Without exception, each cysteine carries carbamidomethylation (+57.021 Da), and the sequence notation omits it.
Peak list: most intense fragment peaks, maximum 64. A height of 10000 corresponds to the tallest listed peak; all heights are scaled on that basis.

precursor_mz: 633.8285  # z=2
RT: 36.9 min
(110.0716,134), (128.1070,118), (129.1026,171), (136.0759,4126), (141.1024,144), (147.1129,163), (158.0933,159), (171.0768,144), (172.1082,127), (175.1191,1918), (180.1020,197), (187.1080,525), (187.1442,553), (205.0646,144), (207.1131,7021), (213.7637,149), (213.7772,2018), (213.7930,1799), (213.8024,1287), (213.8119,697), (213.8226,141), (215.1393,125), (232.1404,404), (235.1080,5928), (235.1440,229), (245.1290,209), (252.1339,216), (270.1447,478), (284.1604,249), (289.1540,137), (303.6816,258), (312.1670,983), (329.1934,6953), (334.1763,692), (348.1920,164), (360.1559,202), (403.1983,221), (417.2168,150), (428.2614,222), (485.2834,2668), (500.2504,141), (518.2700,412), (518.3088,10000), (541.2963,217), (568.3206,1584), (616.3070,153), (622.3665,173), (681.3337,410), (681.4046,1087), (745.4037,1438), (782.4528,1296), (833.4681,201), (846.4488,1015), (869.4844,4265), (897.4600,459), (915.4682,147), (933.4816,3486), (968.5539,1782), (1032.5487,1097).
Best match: AYVSTLM[Oxidation]GVPGR (confidence 99%)
Mods: oxidation on M7 | Calculated mass: 1265.6438 Da | Backbone bonds with an ion: 9 of 11 | Protein match: Eukaryotic translation initiation factor 3 subunit F (EIF3F, O00303) | Location: 215-226 | Residues whose order the peaks leave open: A1-Y2, L6-M7
Interpreted peaks: 207.11 a2, 329.19 y3, 235.11 b2, 869.48 y9-CH4SO, 136.08 Imm-Y, 933.48 y9, 485.28 y5, 175.12 y1, 968.55 y10-CH4SO, 568.32 y6-CH4SO, 745.40 y7, 782.45 y8-CH4SO, 1032.55 y10, 681.40 y7-CH4SO, 846.45 y8, 312.17 y3-NH3, 334.18 b3, 187.14 int TL-CO, 187.11 int VS, 232.14 y2, 428.26 y4, 403.20 b4-H2O, 158.09 y1-NH3, 417.22 int LM[Oxidation]GV, 915.47 y9-H2O, 205.06 int M[Oxidation]G, 215.14 int TL

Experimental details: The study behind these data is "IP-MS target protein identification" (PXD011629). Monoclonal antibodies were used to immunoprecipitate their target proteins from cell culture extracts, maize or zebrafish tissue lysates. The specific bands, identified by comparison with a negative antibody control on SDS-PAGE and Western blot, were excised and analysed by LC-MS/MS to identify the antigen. The sample: material: SDS-PAGE gel band of immunoprecipitate; treatment: immunoprecipitation with monoclonal antibody; extract: antibody pull-down, in-gel digest. Protein digestion was performed with trypsin. The spectra were recorded with HCD fragmentation.